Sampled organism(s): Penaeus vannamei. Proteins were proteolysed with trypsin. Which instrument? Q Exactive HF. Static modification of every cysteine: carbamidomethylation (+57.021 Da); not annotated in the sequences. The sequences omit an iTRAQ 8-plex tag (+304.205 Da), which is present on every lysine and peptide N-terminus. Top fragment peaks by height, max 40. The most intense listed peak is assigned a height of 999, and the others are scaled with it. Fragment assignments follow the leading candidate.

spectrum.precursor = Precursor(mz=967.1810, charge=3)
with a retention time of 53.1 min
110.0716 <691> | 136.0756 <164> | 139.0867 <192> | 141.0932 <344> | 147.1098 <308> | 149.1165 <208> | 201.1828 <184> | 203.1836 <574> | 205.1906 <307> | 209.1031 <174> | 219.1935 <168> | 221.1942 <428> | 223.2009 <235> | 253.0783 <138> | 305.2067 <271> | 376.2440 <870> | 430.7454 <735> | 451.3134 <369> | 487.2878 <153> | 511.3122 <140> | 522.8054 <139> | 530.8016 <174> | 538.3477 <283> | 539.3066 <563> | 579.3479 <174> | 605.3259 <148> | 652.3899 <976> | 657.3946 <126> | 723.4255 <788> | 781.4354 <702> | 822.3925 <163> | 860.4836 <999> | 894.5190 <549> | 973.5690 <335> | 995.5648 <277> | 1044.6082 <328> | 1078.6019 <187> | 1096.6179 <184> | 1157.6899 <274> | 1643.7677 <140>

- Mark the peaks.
  451.3134 [y1]; 538.3477 [y2]; 723.4255 [y4]; 860.4836 [y5]; 430.7454 [y5++]; 973.5690 [y6]; 487.2878 [y6++]; 1044.6082 [y7]; 522.8054 [y7++]; 1157.6899 [y8]; 579.3479 [y8++]; 657.3946 [y10++]; 376.2440 [b1]; 539.3066 [b2]; 652.3899 [b3]; 781.4354 [b4]; 894.5190 [b5]; 995.5648 [b6]; 1096.6179 [b7]; 1643.7677 [b12]; 1078.6019 [b7-H2O]; 511.3122 [a2]; 209.1031 [internal HA]; 110.0716 [Imm-H]; 136.0756 [Imm-Y]

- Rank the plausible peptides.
  AYIEITTMEDDGVLAIHANSK (confidence 0.99)

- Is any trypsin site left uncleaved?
  There are none.

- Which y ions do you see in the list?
  y1, y2, y4, y5, y6, y7, y8 and y10.

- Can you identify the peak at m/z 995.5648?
  m/z 995.5648 = b6; the first 6 residues (AYIEIT), charge 1+.

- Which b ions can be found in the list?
  b1, b2, b3, b4, b5, b6, b7 and b12.